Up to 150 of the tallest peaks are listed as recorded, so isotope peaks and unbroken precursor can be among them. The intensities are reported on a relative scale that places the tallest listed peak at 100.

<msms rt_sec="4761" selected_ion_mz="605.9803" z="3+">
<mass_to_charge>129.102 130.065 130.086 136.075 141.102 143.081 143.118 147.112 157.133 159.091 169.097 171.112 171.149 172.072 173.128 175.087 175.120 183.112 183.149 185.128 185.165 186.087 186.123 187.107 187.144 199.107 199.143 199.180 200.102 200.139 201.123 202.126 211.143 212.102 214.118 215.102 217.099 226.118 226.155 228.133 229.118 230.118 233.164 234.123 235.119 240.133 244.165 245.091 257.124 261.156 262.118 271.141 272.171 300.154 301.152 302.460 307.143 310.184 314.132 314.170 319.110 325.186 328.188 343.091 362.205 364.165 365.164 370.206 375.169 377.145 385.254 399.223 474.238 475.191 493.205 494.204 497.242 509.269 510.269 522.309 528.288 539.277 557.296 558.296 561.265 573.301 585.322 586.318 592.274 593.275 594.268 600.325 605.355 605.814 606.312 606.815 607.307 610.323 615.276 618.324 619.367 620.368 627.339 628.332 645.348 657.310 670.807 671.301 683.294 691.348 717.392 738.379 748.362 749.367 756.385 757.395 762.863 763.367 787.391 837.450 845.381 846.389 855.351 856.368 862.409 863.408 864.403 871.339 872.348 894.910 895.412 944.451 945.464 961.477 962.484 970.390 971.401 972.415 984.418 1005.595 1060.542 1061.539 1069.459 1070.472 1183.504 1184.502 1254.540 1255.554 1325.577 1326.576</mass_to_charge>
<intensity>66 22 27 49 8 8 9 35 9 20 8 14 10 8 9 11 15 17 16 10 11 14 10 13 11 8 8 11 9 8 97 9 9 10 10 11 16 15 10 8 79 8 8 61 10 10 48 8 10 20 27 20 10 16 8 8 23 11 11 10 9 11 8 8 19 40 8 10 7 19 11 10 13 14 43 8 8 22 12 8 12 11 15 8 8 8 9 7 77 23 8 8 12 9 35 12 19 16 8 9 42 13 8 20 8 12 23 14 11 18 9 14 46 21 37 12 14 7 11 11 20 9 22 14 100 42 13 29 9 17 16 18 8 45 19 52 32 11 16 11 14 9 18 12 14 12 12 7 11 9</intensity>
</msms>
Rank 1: LDVGTAAQVVNGVVEGC(cam)K
Chance of being right: 99%
Modifications: carbamidomethylation on C17 | Formula: C76H130N22O27S | Calculated mass: 1814.9196 Da | Matched intensity: 41% | Bond coverage: 14 of 17 | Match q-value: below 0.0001 | Organism: Nasonia vitripennis
Peaks accounted for:
| m/z | ion |
|---|---|
| 147.11 | y1 |
| 307.14 | y2 |
| 364.17 | y3 |
| 493.21 | y4 |
| 592.27 | y5 |
| 691.35 | y6 |
| 748.36 | y7 |
| 862.41 | y8 |
| 961.48 | y9 |
| 1060.54 | y10 |
| 229.12 | b2 |
| 328.19 | b3 |
| 557.30 | b6 |
| 628.33 | b7 |
| 756.39 | b8 |
| 129.10 | y1-H2O |
| 130.09 | y1-NH3 |
| 475.19 | y4-H2O |
| 845.38 | y8-NH3 |
| 944.45 | y9-NH3 |
| 539.28 | b6-H2O |
| 610.32 | b7-H2O |
| 738.38 | b8-H2O |
| 837.45 | b9-H2O |
| 201.12 | a2 |
| 271.14 | int(AAQ) |
| 301.15 | int(GTAA) |
| 370.21 | int(AAQV) |
| 202.13 | a2 M+1 |
| 494.20 | y4 M+1 |
| 558.30 | b6 M+1 |
| 593.28 | y5 M+1 |
| 749.37 | y7 M+1 |
| 757.40 | b8 M+1 |
| 846.39 | y8-NH3 M+1 |
| 863.41 | y8 M+1 |
| 962.48 | y9 M+1 |
| 1061.54 | y10 M+1 |

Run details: The sample originates from Nasonia vitripennis. The enzyme used for digestion was trypsin. Source instrument: Q Exactive HF.